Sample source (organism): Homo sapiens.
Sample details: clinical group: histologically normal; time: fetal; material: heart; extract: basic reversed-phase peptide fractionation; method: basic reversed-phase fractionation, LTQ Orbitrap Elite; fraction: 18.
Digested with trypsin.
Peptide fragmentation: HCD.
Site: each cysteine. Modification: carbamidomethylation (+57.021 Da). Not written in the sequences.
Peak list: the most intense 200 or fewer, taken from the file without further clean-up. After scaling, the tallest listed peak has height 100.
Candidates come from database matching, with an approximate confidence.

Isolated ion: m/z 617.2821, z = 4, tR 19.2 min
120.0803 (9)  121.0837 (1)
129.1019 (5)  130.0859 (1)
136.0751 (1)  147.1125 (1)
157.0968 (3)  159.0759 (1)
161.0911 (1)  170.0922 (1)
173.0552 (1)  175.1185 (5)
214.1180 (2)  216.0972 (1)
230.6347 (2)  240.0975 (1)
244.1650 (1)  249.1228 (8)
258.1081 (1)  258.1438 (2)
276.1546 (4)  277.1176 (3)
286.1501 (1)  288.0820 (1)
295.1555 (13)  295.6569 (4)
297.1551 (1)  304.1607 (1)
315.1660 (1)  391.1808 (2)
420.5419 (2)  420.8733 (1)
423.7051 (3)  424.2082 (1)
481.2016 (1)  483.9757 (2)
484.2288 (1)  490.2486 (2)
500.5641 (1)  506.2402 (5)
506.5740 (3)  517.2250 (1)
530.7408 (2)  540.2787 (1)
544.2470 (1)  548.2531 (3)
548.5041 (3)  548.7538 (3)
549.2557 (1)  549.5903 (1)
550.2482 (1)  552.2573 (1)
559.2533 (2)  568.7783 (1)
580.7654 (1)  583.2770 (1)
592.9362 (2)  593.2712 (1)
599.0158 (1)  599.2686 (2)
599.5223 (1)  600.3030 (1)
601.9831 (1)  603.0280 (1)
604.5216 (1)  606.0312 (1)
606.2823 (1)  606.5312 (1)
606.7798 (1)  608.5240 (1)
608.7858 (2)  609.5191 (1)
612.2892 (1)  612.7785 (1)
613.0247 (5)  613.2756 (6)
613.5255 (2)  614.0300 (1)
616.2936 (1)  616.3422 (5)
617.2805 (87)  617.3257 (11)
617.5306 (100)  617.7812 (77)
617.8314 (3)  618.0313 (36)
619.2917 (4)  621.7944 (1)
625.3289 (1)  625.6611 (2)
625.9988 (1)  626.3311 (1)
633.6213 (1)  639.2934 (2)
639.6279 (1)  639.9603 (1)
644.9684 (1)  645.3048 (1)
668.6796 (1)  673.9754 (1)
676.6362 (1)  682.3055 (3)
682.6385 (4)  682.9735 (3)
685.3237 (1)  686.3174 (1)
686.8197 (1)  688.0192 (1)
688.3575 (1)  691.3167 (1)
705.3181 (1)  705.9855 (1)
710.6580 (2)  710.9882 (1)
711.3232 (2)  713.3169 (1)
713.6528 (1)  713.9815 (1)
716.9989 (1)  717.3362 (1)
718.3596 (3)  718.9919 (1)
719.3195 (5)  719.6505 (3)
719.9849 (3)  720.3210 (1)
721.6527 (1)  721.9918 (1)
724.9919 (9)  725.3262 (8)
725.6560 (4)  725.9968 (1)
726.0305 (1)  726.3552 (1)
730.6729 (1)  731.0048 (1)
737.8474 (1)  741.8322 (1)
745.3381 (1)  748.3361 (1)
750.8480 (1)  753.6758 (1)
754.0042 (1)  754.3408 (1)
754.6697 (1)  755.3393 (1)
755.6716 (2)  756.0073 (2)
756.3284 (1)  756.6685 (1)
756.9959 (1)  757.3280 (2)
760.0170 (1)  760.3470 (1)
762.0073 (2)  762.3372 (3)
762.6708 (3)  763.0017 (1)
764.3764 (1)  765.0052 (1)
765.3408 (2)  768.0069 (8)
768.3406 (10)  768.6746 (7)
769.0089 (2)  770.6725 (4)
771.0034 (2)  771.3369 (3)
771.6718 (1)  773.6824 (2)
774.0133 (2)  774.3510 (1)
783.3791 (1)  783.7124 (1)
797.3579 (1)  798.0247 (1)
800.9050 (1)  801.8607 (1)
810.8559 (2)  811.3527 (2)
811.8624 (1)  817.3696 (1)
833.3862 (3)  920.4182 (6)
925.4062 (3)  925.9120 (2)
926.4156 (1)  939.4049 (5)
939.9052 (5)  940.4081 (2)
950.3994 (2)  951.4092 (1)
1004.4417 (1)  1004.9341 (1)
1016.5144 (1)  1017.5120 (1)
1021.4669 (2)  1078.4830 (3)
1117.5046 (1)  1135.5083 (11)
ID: FEQERMEQERQEQEERER 99%
Modifications: none; Chemical formula: C98H156N34O39S; Theoretical neutral mass: 2465.0990 Da; Intensity explained: 61%; Organism: Homo sapiens; Precursor neutral mass: 2465.099 Da; Residues the ladder does not order: Q3-E4, M6-E7, Q8-E9, Q11-E12, Q13-E14
Annotated peaks: 175.1185 is y1 | 304.1607 is y2 | 230.6347 is y3^2 | 295.1555 is y4^2 | 423.7051 is y6^2 | 552.2573 is y8^2 | 420.5419 is y9^3 | 506.2402 is y11^3 | 592.9362 is y13^3 | 644.9684 is y14^3 | 730.6729 is y16^3 | 548.2531 is y16^4 | 773.6824 is y17^3 | 277.1176 is b2 | 950.3994 is b7 | 682.3055 is b10^2 | 810.8559 is b12^2 | 939.4049 is b14^2 | 721.6527 is b16^3 | 286.1501 is y2-H2O | 621.7944 is y9-NH3^2 | 686.3174 is y10-NH3^2 | 249.1228 is a2 | 612.7785 is precursor-H2O^4 | 613.0247 is precursor-NH3^4 | 617.2805 is precursor^4 | 120.0803 is immonium F | 121.0837 is immonium F+i | 295.6569 is y4^2+i | 420.8733 is y9^3+i | 424.2082 is y6^2+i | 506.5740 is y11^3+i | 548.5041 is y16^4+i | 548.7538 is y16^4+2i | 593.2712 is y13^3+i | 613.2756 is precursor-NH3^4+i | 613.5255 is precursor-NH3^4+2i | 617.5306 is precursor^4+i | 617.7812 is precursor^4+2i | 618.0313 is precursor^4+3i | 645.3048 is y14^3+i | 686.8197 is y10-NH3^2+i | 721.9918 is b16^3+i | 731.0048 is y16^3+i | 774.0133 is y17^3+i | 774.3510 is y17^3+2i | 811.3527 is b12^2+i | 939.9052 is b14^2+i | 940.4081 is b14^2+2i | 951.4092 is b7+i